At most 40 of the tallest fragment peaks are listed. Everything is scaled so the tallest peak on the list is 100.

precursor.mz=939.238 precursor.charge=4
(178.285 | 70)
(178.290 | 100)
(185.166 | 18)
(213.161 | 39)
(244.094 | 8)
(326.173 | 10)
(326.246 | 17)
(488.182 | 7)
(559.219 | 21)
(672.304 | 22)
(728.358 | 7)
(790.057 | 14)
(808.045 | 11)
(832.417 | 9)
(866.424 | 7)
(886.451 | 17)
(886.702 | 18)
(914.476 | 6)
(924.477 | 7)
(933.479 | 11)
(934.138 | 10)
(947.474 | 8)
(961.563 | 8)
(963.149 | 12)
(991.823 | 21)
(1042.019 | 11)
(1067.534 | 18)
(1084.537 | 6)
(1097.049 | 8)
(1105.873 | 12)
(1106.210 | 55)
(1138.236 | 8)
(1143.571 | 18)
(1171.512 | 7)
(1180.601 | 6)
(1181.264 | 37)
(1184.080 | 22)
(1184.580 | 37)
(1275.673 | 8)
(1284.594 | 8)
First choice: VLLLDNLSDYIKPGMSVEAIQGIIASMKGDYEDR [good, 90%]
PTMs: none
Formula: C165H269N41O54S2
Calculated monoisotopic mass: 3752.9005 Da
Matched intensity: 38%
Bonds covered: 11 of 33
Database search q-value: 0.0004
Measured neutral mass: 3752.923 Da
Order not shown by the fragments: N6-L7, S8-D9, Y10-I11, P13-I23, A25-R34
Peak annotations:
(178.285 | 70) ?
(178.290 | 100) ?
(185.166 | 18) a2+
(213.161 | 39) b2+
(244.094 | 8) ?
(326.173 | 10) ?
(326.246 | 17) b3+
(488.182 | 7) ?
(559.219 | 21) ?
(672.304 | 22) ?
(728.358 | 7) ?
(790.057 | 14) ?
(808.045 | 11) ?
(832.417 | 9) y23+++
(866.424 | 7) ?
(886.451 | 17) ?
(886.702 | 18) ?
(914.476 | 6) y33++++
(924.477 | 7) y25+++
(933.479 | 11) ?
(934.138 | 10) ?
(947.474 | 8) ?
(961.563 | 8) ?
(963.149 | 12) ?
(991.823 | 21) y27+++
(1042.019 | 11) ?
(1067.534 | 18) y29+++
(1084.537 | 6) ?
(1097.049 | 8) ?
(1105.873 | 12) y30+++
(1106.210 | 55) ?
(1138.236 | 8) ?
(1143.571 | 18) y31+++
(1171.512 | 7) y10+
(1180.601 | 6) ?
(1181.264 | 37) y32+++
(1184.080 | 22) y22++
(1184.580 | 37) y22++ isotope
(1275.673 | 8) ?
(1284.594 | 8) y11+

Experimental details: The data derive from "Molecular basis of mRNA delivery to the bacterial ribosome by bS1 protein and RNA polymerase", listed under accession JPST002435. The specimen is from Escherichia coli. The study examines how the 30S ribosomal subunit is recruited to mRNAs by ribosomal protein bS1 and RNA polymerase, combining cryo-EM, single-molecule fluorescence and whole-cell cross-linking mass spectrometry. These runs are peptide size-exclusion fractions of one cross-linked E. coli sample enriched by RNA polymerase (RpoB) pull-down, each injected once or twice. Sample details: fraction: peptide SEC fraction 6. Digestion of the proteins employed trypsin. How were the spectra acquired? On Orbitrap Fusion Lumos, using HCD.